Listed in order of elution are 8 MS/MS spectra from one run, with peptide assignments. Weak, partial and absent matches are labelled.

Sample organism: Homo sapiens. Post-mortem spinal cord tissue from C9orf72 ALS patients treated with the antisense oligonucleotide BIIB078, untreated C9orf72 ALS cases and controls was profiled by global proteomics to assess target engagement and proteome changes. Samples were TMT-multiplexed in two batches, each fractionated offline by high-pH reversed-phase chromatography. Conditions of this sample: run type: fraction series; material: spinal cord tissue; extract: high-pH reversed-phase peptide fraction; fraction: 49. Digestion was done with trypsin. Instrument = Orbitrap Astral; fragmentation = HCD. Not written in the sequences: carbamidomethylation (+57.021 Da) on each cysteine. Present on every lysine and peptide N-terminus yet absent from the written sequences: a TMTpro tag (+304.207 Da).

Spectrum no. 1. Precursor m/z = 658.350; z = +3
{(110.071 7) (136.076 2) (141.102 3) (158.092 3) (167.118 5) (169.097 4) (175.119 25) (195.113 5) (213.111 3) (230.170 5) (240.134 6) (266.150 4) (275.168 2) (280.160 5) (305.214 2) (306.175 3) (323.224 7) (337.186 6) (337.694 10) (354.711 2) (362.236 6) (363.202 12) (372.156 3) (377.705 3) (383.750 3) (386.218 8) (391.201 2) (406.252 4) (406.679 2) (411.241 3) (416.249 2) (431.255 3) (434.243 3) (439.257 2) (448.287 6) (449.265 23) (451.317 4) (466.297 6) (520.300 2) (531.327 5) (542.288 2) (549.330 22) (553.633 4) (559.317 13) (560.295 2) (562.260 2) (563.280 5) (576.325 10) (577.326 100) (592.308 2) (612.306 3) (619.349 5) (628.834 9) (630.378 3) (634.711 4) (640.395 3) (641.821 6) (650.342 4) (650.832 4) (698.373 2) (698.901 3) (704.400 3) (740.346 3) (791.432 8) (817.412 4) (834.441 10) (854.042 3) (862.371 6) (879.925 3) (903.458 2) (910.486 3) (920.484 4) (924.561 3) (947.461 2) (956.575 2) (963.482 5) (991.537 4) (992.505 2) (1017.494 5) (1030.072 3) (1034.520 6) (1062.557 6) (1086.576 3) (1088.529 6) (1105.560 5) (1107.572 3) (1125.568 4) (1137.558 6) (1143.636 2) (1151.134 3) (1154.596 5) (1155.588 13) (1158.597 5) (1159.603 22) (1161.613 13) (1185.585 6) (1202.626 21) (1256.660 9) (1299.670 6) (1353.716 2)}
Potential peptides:
1) GSQPPPAAESQSSLR(cit)R, probability 75%
2) GSQPPPAAESQ(deam)SSLRR, probability 5%
3) something unlisted, probability 20%
Observed mass: 1972.028 Da
Labelled peaks for the first candidate: y1 = 175.12, y5 = 619.35, y7 = 834.44, y8 = 963.48, y9 = 1034.52, y10 = 1105.56, y12 = 1299.67, y12^2+ = 650.34, b1 = 362.24, b2 = 449.27, b3 = 577.33, y1-NH3 = 158.09, y7-NH3 = 817.41, y9-NH3 = 1017.49, y10-NH3 = 1088.53, y11-NH3 = 1185.59, y12-NH3^2+ = 641.82, b2-H2O = 431.26, b3-H2O = 559.32, b3-NH3 = 560.30, a3 = 549.33, internal PA-CO = 141.10, internal PP-CO = 167.12, internal PA = 169.10, internal PP = 195.11, internal PAA = 240.13, internal PPA = 266.15, internal PPAA = 337.19, internal PPPA = 363.20, internal PPPAAE = 563.28, whole tag = 305.21

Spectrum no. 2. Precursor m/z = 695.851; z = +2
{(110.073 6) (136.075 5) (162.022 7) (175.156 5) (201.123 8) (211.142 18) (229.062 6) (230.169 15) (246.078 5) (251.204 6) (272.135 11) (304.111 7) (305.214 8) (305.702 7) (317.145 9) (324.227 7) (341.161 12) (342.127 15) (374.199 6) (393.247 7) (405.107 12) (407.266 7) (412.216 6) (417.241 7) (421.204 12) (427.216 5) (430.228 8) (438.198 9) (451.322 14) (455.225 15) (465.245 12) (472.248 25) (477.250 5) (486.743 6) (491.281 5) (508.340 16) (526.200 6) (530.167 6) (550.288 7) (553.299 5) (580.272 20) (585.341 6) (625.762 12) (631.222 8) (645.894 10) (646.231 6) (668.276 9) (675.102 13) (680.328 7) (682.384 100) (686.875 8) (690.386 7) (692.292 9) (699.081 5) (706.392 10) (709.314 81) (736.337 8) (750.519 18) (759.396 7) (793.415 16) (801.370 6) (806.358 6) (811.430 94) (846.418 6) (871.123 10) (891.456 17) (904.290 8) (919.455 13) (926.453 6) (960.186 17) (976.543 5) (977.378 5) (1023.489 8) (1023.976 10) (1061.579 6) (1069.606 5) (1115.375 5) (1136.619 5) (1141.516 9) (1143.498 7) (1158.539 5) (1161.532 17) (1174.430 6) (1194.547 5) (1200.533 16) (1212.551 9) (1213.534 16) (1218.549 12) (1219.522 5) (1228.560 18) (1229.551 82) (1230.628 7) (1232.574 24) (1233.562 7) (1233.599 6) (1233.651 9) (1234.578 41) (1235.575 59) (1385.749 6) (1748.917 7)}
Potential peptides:
1) CDEPILSN(-nh3)R, probability 70%
2) something unlisted, probability 30%
Observed mass: 1389.687 Da
Labelled peaks: y2 = 272.14, y4 = 472.25, y5 = 585.34, y6 = 682.38, y7 = 811.43, y8 = 926.45, b1 = 465.25, b2 = 580.27, b3 = 709.31, b4 = 806.36, b5 = 919.46, y3-H2O = 341.16, y4-NH3 = 455.23, y7-H2O = 793.42, a5 = 891.46, internal PIL = 324.23, internal DEP = 342.13, whole tag = 305.21

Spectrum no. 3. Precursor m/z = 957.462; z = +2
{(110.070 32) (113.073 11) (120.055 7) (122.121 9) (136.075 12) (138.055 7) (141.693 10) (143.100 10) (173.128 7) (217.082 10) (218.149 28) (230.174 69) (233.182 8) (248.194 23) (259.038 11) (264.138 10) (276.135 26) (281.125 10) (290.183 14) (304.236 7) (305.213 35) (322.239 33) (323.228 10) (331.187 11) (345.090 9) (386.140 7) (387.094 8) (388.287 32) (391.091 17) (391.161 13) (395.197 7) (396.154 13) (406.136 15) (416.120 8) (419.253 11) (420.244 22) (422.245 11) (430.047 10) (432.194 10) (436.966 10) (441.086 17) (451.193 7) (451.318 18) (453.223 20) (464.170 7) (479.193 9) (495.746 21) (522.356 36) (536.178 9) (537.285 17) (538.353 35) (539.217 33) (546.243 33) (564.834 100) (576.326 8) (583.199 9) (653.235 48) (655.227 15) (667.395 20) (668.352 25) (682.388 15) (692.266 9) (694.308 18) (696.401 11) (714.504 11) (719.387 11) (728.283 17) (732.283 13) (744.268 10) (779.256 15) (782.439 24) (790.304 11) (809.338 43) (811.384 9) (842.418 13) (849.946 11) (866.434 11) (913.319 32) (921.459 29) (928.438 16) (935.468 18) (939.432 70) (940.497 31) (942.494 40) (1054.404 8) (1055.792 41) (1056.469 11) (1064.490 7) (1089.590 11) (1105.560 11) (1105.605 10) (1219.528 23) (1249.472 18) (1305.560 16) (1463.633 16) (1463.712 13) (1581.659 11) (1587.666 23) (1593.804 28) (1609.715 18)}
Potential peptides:
1) N(deam)CNDFQYESK, probability 45%
2) NCN(deam)DFQYESK, probability 15%
3) something unlisted, probability 40%
Observed mass: 1912.909 Da
Labelled peaks for the first candidate: y1 = 451.32, y2 = 538.35, y3 = 667.40, y6 = 1105.61, b1 = 420.24, b3 = 694.31, b4 = 809.34, b9 = 1463.63, y5-H2O = 940.50, imm. Y = 136.08, whole tag = 305.21

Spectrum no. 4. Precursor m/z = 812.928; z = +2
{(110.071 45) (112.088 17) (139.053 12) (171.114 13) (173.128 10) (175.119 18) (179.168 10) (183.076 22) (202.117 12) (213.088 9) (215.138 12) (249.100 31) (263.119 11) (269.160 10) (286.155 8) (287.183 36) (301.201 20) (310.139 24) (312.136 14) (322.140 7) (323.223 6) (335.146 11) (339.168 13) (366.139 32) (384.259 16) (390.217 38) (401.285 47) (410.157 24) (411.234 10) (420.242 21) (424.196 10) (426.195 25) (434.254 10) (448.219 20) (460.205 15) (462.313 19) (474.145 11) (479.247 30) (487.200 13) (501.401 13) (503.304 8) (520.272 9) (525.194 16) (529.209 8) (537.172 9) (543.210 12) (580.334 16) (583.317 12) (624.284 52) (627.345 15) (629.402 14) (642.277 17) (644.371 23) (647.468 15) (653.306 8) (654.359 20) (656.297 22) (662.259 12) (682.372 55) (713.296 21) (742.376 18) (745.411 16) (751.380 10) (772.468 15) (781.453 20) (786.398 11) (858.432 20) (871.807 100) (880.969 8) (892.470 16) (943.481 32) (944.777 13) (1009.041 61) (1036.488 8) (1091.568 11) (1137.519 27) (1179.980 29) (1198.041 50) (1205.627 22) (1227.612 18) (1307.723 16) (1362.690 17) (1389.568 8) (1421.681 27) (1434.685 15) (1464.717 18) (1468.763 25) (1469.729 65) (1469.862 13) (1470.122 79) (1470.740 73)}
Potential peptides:
1) DYVPSDQDLLR, probability 50%
2) something unlisted, probability 50%
Observed mass: 1623.841 Da
Labelled peaks: y1 = 175.12, y3 = 401.29, y5 = 644.37, y8 = 943.48, y10 = 1205.63, b1 = 420.24, b3 = 682.37, y3-NH3 = 384.26, y5-NH3 = 627.35, y6-NH3 = 742.38, imm. R-NH3 = 112.09

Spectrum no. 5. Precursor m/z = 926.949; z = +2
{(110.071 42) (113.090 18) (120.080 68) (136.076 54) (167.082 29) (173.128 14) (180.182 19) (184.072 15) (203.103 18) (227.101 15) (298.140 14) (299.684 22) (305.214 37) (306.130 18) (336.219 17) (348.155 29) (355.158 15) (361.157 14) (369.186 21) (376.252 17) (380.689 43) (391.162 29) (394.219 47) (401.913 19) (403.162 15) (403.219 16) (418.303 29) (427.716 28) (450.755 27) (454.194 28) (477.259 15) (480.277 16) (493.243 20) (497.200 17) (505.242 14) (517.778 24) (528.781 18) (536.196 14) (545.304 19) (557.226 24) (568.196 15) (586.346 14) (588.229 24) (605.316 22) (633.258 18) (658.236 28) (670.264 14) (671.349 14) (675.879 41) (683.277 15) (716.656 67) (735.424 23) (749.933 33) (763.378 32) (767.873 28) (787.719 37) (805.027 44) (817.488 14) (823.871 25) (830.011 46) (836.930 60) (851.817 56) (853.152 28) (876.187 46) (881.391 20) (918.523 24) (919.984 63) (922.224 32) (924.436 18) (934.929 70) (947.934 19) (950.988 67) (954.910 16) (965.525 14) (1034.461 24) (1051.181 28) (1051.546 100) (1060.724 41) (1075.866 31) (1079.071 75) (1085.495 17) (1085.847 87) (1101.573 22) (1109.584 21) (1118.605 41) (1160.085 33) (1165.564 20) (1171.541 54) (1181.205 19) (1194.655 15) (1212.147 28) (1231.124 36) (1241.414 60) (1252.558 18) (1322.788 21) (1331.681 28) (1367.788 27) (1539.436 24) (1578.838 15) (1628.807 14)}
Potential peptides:
1) DGQVTLAEFQDYY, probability 35%
2) something unlisted, probability 65%
Observed mass: 1851.883 Da
Labelled peaks: y4 = 588.23, b2 = 477.26, b3 = 605.32, b6 = 918.52, b8 = 1118.61, b8-NH3 = 1101.57, imm. F = 120.08, imm. Y = 136.08, whole tag = 305.21

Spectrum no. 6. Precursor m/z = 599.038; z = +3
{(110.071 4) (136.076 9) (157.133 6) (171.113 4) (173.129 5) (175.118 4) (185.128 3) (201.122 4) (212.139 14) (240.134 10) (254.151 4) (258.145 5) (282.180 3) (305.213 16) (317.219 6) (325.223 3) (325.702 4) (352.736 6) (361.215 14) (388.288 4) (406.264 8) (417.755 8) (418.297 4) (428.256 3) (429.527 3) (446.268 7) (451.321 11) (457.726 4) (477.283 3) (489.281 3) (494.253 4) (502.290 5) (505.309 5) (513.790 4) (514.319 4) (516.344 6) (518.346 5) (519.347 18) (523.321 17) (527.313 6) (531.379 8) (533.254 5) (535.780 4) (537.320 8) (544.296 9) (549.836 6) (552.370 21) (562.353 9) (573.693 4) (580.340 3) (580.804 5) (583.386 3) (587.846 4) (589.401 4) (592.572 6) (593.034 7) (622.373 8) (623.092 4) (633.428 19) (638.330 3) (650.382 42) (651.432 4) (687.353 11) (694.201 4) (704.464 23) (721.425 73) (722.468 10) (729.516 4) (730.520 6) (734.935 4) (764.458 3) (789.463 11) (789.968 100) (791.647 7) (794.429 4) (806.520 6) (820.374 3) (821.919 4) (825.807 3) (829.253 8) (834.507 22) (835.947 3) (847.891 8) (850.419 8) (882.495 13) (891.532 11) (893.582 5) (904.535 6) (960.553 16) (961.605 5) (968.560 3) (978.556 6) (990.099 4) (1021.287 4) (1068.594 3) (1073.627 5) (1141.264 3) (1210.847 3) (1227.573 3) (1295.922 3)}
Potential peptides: no peptide assigned
Observed mass: 1794.092 Da

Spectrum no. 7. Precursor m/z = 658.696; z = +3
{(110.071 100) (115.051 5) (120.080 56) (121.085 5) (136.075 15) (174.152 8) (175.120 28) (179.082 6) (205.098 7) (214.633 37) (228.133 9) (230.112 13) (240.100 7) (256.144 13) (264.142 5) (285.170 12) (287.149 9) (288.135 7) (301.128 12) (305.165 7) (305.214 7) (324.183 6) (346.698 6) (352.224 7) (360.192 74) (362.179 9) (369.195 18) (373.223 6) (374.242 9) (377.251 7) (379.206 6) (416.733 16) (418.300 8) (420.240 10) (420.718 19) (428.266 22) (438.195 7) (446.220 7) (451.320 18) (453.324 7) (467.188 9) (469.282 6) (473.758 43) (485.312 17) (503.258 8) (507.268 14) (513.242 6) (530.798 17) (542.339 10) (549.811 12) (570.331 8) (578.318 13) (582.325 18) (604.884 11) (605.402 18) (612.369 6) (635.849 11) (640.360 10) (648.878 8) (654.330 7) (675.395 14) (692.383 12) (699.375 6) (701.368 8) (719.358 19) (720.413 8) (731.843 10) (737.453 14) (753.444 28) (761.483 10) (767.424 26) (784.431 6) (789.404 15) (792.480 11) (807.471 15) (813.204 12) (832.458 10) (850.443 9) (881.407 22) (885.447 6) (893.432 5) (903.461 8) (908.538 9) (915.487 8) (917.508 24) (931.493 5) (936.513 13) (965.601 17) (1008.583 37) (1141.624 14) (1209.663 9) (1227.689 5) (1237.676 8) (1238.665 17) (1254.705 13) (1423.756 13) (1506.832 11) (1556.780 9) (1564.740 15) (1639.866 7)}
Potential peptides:
1) YNHLNLFLFQGFR picked at isotope +1, probability 99%
Modifications: only the fixed ones
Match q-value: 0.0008
Observed mass: 1973.066 Da (M+1 peak)
Labelled peaks: y1 = 175.12, y3 = 379.21, y4 = 507.27, y5 = 654.33, y6 = 767.42, y9 = 1141.62, y10 = 1254.71, b2 = 582.33, b3^2+ = 360.19, b4 = 832.46, b4^2+ = 416.73, b5^2+ = 473.76, y2-NH3 = 305.17, y3-NH3 = 362.18, y10-NH3 = 1237.68, b3-H2O = 701.37, internal LFL = 374.24, imm. H = 110.07, imm. F = 120.08, imm. Y = 136.08, whole tag = 305.21, imm. F iso1 = 121.09

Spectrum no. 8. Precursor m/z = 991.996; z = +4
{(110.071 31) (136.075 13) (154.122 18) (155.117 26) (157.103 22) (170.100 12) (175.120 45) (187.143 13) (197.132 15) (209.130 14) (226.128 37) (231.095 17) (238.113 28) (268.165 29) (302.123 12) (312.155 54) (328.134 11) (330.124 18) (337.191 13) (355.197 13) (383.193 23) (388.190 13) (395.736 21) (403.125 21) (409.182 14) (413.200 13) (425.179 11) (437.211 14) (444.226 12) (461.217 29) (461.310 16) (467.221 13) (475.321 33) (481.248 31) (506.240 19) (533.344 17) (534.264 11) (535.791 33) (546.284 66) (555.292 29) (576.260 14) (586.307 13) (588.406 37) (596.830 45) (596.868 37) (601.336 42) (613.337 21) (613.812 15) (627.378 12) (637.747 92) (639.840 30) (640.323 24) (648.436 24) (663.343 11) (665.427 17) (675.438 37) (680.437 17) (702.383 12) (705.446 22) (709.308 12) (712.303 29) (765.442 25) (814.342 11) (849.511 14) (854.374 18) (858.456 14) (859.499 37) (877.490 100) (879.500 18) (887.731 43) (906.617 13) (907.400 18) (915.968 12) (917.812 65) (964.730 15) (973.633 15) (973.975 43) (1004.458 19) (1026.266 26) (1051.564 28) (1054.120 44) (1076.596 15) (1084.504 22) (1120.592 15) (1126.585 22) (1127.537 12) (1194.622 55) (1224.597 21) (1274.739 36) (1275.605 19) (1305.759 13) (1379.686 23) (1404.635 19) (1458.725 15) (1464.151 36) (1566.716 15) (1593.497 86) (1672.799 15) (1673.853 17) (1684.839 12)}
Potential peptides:
1) GLLSDSMTDVPVDTGVAARTPAVEGLTEAEEEELR picked at isotope +3, probability 90%
Modifications: only the fixed ones
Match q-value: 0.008
Observed mass: 3963.955 Da (M+3 peak)
Labelled peaks: y1 = 175.12, y3^2+ = 209.13, y4 = 546.28, y8 = 1004.46, y11 = 1275.61, y12 = 1404.64, b2 = 475.32, b3 = 588.41, b4 = 675.44, b6 = 877.49, b9 = 1224.60, b21^2+ = 1194.62, b6-H2O = 859.50, internal PAV = 268.17, internal DVP = 312.16, internal TDVP = 413.20